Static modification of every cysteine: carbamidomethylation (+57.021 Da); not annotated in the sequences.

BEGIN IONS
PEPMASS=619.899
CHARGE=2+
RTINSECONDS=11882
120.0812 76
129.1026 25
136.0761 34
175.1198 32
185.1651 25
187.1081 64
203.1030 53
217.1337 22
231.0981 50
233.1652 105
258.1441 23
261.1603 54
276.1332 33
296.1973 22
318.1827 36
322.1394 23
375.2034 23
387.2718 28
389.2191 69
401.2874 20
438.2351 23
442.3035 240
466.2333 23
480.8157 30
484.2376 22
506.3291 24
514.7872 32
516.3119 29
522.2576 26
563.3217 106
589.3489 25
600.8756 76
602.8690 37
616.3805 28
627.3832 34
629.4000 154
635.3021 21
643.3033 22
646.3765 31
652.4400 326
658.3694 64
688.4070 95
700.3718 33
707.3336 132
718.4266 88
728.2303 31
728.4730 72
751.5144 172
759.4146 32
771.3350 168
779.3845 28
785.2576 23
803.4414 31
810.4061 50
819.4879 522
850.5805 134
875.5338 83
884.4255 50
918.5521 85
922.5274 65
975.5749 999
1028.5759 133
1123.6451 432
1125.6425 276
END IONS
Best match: IFQVVPIPVVK
How sure: confident
Mods: none; Theoretical neutral mass: 1237.7798 Da; Cleavages seen: 5 of 10; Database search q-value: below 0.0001; From protein: Cell migration-inducing and hyaluronan-binding protein (CEMIP, Q8WUJ3); Taxon: Homo sapiens; Residues whose order the peaks leave open: I1-F2, P6-I7, P8-K11
Peak labels: 120.0812: imm(F) | 129.1026: y1-H2O | 233.1652: a2 | 261.1603: b2 | 389.2191: b3 | 442.3035: y4 | 652.4400: y6 | 751.5144: y7 | 850.5805: y8

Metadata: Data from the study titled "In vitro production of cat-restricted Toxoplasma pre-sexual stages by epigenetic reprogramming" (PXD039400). The study's record names Homo sapiens and Toxoplasma gondii RH. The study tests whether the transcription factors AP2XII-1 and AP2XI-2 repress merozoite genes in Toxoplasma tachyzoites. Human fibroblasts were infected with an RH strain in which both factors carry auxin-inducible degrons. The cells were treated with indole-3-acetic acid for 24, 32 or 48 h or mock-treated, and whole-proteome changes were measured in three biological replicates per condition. Conditions of this sample: strain: RH AP2XII-1 mAID / AP2XI-2 mAID; material: infected human foreskin fibroblast cells; genotype: AP2XII-1 and AP2XI-2 conditional double knockdown (auxin-inducible degron); treatment: indole-3-acetic acid (AP2 depletion); time: 48 h; medium: DMEM with 10% fetal bovine serum. The protease used was trypsin. Data were collected on Q Exactive HF.